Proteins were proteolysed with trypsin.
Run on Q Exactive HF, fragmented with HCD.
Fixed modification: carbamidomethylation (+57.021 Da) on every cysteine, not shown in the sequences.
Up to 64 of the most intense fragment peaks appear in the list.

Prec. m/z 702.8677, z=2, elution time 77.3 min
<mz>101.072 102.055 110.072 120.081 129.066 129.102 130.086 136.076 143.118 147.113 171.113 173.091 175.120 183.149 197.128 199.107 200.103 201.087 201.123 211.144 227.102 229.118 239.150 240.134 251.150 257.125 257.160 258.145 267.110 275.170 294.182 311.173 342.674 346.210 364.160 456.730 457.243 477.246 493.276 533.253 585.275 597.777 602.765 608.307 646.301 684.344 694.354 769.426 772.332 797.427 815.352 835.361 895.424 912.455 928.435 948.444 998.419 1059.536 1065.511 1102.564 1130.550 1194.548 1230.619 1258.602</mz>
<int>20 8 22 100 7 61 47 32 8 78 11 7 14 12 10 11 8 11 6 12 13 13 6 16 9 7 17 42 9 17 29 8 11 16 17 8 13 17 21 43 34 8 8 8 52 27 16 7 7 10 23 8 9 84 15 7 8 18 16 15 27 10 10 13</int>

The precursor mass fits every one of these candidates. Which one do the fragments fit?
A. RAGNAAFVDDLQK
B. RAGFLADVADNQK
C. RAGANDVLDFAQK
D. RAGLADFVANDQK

Answer: C
Matched b and y ions by option: 4 for A, 4 for B, 14 for C and 4 for D.

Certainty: 0.99
Identified fragments: immonium Q at 101.07, immonium F at 120.08, internal-AG at 129.07, y1-H2O+ at 129.10, y1-NH3+ at 130.09, y1+ at 147.11, internal-AQ at 200.10, internal-LD-CO at 201.12, internal-LD at 229.12, y2-H2O+ at 257.16, y2-NH3+ at 258.15, y2+ at 275.17, b7++ at 342.67, y3+ at 346.21, b9++ at 456.73, y4+ at 493.28, b6+ at 585.28, y5+ at 608.31, b7+ at 684.34, p-NH3++ at 694.35, b8+ at 797.43, b9-NH3+ at 895.42, b9+ at 912.46, b10+ at 1059.54, y10-H2O+ at 1102.56, b11+ at 1130.55, y12-H2O+ at 1230.62, b12+ at 1258.60
Another precursor seems to contribute: IPEHINDEYFK/2 at m/z 702.85, with b2+ at 211.14, y2+ at 294.18, y3+ at 457.24, b4+ at 477.25, y6+ at 815.35, y7+ at 928.44, b8+ at 948.44, y9+ at 1194.55